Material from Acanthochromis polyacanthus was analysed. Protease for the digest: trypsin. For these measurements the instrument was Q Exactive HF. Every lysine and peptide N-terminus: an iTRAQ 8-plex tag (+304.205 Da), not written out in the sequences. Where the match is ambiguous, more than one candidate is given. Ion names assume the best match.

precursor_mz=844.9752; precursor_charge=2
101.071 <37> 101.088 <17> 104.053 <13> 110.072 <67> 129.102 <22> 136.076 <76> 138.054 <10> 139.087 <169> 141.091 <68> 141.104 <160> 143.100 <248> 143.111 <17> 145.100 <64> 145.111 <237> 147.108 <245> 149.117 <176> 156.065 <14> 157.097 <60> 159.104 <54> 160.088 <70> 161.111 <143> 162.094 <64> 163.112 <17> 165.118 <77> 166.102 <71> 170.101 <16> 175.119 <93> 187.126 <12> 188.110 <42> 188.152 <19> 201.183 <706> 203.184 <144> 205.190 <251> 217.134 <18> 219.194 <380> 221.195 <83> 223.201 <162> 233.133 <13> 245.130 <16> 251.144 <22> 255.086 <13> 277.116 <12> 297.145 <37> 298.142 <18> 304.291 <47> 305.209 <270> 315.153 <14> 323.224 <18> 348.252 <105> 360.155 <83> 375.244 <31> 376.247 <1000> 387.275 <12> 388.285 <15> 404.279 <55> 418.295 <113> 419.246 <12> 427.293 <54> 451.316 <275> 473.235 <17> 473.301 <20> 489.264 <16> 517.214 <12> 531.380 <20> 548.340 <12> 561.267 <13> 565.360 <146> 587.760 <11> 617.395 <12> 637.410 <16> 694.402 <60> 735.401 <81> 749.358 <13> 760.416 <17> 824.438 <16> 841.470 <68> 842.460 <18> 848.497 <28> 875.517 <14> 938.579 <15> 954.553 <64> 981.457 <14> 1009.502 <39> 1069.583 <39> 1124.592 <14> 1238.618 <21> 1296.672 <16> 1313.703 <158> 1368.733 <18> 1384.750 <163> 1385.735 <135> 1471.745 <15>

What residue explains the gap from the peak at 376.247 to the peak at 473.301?
The match is proline (P): gap 97.054, residue mass 97.053.

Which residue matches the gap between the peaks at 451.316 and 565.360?
The match is asparagine (N): gap 114.044, residue mass 114.043.

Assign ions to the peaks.
451.316 y1+, 565.360 y2+, 694.402 y3+, 841.470 y4+, 954.553 y5+, 1069.583 y6+, 1313.703 y8+, 376.247 b1+, 473.301 b2+, 735.401 b4+, 1124.592 b7+, 824.438 y4-NH3+, 1296.672 y8-NH3+, 348.252 a1+, 360.155 int PFD, 473.235 int PFDL, 305.209 tag ion

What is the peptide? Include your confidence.
APFDLFENK
Confidence: confident, 99%

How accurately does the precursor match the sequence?
theoretical_mz=844.9770; error=-2.2 ppm.